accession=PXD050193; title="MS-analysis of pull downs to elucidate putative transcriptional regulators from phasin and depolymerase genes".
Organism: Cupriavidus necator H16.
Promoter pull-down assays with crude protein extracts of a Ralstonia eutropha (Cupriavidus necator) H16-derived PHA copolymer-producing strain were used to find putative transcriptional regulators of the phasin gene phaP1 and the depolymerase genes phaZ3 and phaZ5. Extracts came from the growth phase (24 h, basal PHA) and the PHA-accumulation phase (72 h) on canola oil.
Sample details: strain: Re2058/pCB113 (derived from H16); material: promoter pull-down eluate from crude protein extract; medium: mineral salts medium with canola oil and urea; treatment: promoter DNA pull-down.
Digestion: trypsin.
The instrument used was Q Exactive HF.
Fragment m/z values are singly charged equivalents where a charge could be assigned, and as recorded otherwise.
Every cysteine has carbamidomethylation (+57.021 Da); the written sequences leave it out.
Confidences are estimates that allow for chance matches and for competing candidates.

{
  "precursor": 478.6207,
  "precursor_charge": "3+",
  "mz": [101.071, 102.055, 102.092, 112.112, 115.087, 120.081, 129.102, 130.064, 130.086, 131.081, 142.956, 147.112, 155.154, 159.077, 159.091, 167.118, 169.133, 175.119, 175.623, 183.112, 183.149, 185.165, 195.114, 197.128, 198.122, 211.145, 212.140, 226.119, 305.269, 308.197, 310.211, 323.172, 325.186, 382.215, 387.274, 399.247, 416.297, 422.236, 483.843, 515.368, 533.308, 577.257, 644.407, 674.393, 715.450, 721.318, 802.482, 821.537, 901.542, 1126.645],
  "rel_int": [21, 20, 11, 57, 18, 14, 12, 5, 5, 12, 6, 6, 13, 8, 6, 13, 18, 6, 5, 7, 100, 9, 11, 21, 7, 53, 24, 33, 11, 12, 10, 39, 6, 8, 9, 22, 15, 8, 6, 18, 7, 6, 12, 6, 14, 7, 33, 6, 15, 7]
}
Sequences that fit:
- (+26)-LAPPQVSAEVLRK 0.85
Precursor error: +0.1 ppm | Explained intensity: 68% | Cleavages seen: 9 of 12 | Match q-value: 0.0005 | From protein: Chaperone protein DnaK (dnaK, Q0K757) | Species: Cupriavidus necator | Measured neutral mass: 1432.840 Da
Ions assigned: {"a2": 183.149, "a1": 112.112, "b2": 211.145, "int(PPQ)": 323.172, "int(PQ)": 226.119, "y7": 802.482, "imm(Q)": 101.071, "imm(E)": 102.055, "y4": 515.368, "y3": 416.297, "y8": 901.542, "y6": 715.450, "int(PP-CO)": 167.118, "b3": 308.197, "y1-H2O": 129.102, "y5": 644.407, "int(SA-CO)": 131.081, "int(PP)": 195.114, "int(SA)": 159.077, "int(PPQV)": 422.236, "int(PQ-CO)": 198.122, "y10": 1126.645, "b5": 533.308, "y1": 147.112, "int(PQV)": 325.186, "y1-NH3": 130.086}